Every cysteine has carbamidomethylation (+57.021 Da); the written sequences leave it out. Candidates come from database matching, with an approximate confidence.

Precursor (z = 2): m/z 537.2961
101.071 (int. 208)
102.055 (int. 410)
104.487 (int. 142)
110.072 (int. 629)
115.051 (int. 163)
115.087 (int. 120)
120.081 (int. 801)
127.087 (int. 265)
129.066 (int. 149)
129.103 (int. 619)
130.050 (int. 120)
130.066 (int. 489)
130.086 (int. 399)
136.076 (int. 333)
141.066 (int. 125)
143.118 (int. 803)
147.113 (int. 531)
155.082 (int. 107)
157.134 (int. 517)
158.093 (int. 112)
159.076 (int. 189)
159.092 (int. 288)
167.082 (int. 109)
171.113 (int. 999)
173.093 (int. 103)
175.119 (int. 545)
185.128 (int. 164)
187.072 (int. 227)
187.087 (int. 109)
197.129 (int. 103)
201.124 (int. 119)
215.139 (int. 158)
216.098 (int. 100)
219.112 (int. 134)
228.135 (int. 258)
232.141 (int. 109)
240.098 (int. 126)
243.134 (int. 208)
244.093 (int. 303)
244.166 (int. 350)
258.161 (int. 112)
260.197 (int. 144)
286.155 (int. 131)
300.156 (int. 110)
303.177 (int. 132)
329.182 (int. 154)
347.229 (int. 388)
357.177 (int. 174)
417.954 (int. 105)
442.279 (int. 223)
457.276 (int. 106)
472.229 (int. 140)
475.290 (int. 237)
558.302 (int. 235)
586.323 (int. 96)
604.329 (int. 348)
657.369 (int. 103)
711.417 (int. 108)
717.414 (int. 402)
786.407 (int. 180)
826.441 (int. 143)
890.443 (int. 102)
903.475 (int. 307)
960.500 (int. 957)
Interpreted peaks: 101.071 [immonium Q], 102.055 [immonium E], 129.103 [y1-H2O], 130.086 [y1-NH3], 143.118 [a2], 147.113 [y1], 171.113 [b2], 228.135 [b3], 244.093 [internal-GGE], 260.197 [y2], 300.156 [internal-GEL], 329.182 [a4], 347.229 [y3], 357.177 [b4], 457.276 [y4-H2O], 475.290 [y4], 586.323 [y5-H2O], 604.329 [y5], 717.414 [y6], 903.475 [y8], 960.500 [y9]
Call: LGGELEQSLK - near certain
Precursor mass error: +1.1 ppm | Backbone bonds with an ion: 9 of 9 | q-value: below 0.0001 | Measured neutral mass: 1072.578 Da

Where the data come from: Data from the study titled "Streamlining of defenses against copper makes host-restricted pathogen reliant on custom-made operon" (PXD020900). The sample comes from Bordetella bronchiseptica. Sample details: material: cells; medium: Stainer-Scholte medium. Enzymatic digestion was performed using trypsin. Instrument: Q Exactive.